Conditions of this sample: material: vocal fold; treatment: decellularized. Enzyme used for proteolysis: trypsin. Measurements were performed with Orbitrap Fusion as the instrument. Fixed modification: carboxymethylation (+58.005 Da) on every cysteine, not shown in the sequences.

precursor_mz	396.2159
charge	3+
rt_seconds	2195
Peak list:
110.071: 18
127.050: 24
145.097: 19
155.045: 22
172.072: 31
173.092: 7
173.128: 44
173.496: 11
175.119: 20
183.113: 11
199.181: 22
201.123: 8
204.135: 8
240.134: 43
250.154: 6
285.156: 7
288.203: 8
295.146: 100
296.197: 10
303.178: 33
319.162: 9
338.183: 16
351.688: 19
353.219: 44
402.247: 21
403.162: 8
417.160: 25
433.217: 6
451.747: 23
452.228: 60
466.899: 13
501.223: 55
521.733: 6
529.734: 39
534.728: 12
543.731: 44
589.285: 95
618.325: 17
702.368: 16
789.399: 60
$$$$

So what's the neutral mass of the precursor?
Evaluating 3 × (m/z − 1.00728) gives 1185.626 Da.

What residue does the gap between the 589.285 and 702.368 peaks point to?
That is a gap of 113.083, so it matches leucine or isoleucine (L/I) (residue mass 113.084).

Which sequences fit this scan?
#1 GNLISIHNYR (very high)

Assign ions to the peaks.
* 110.071 = imm(H)
* 155.045 = b2-NH3
* 172.072 = b2
* 173.128 = internal IS-CO
* 175.119 = y1
* 183.113 = internal IS-H2O
* 201.123 = internal IS
* 285.156 = b3
* 295.146 = y4^2
* 338.183 = y2
* 351.688 = y5^2
* 451.747 = y7^2
* 452.228 = y3
* 589.285 = y4
* 702.368 = y5
* 789.399 = y6

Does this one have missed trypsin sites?
Missed cleavages: none.

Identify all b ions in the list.
b2 and b3.

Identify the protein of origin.
Proteoglycan 3 (LOC100625180, A0A4X1VK24), residues 133 to 142; the same sequence is also encoded elsewhere (other genes: 4).

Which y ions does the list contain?
y1, y2, y3, y4, y5, y6 and y7.